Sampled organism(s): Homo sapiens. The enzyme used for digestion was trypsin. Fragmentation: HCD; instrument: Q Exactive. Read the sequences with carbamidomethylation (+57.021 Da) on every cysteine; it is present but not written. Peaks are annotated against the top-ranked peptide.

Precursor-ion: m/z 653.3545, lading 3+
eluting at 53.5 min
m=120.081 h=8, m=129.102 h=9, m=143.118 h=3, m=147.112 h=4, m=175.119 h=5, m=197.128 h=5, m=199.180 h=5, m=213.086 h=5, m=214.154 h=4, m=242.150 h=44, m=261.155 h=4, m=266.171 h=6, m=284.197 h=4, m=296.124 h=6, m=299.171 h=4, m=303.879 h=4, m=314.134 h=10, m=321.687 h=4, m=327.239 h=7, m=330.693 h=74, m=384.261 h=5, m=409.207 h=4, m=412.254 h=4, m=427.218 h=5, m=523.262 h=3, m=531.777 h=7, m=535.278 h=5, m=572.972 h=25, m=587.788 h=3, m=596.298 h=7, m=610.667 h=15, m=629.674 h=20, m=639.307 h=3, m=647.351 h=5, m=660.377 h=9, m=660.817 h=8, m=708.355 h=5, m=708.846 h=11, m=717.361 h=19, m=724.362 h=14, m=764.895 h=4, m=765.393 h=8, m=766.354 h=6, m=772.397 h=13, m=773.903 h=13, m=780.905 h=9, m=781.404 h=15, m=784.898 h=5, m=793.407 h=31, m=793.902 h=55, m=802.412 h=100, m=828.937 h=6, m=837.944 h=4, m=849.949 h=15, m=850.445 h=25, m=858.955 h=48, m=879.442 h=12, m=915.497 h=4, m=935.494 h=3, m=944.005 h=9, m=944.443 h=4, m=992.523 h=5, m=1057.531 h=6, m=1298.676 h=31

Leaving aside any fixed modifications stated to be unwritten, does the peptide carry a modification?
Negative.

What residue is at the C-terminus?
Residue: arginine (R).

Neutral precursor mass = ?
That works out to 1957.042 Da: (m/z − 1.00728) × 3.

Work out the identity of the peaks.
175.119 = y1; 266.171 = y4++; 660.377 = y5; 330.693 = y5++; 531.777 = y8++; 596.298 = y9++; 660.817 = y10++; 717.361 = y11++; 773.903 = y12++; 802.412 = y13++; 858.955 = y14++; 572.972 = y14+++; 915.497 = y15++; 610.667 = y15+++; 944.005 = y16++; 629.674 = y16+++; 242.150 = b3; 412.254 = b5; 1298.676 = b12; 321.687 = y5-H2O++; 523.262 = y8-NH3++; 587.788 = y9-NH3++; 708.355 = y11-H2O++; 708.846 = y11-NH3++; 764.895 = y12-H2O++; 765.393 = y12-NH3++; 793.407 = y13-H2O++; 793.902 = y13-NH3++; 849.949 = y14-H2O++; 850.445 = y14-NH3++; 935.494 = y16-NH3++; 214.154 = a3; 384.261 = a5; 647.351 = precursor-H2O+++; 284.197 = internal GLL

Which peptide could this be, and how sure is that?
AGLLGLLEEMRDERLSR (almost certain)